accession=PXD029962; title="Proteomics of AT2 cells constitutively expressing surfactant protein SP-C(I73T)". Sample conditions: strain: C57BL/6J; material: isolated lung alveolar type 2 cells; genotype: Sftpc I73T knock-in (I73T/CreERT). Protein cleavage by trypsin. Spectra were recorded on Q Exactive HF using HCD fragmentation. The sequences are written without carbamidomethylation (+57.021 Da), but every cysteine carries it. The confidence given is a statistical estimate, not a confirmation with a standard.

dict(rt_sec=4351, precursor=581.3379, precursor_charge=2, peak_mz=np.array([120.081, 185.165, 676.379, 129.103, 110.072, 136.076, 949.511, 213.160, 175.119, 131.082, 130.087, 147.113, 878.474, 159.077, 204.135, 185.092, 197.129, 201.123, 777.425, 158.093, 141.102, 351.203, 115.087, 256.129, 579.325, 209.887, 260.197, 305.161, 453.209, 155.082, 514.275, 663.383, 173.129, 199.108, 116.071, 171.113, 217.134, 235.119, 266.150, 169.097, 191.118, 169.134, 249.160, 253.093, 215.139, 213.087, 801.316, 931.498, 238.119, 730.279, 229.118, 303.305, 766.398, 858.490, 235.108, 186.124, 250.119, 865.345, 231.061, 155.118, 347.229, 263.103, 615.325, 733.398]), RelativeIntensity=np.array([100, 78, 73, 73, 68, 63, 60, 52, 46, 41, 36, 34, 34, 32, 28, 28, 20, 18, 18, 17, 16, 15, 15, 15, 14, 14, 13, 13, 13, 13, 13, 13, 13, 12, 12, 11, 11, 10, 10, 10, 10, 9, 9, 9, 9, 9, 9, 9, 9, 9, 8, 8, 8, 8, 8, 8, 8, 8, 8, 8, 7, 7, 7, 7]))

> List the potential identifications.
VLATTPSAVFR
How sure: 0.99

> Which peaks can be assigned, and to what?
120.081 [Imm-F], 158.093 [y(1)-17], 175.119 [y(1)], 185.165 [a(2)], 213.160 [b(2)], 238.119 [internal PSA-18], 256.129 [internal PSA], 305.161 [y(2)-17], 579.325 [y(5)], 676.379 [y(6)], 777.425 [y(7)], 878.474 [y(8)], 931.498 [y(9)-18], 949.511 [y(9)]

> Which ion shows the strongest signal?
m/z 120.081, ion Imm-F, the immonium ion of phenylalanine.

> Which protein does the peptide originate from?
Aladin (Aaas, P58742), residues 302 to 312.

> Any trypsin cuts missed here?
No.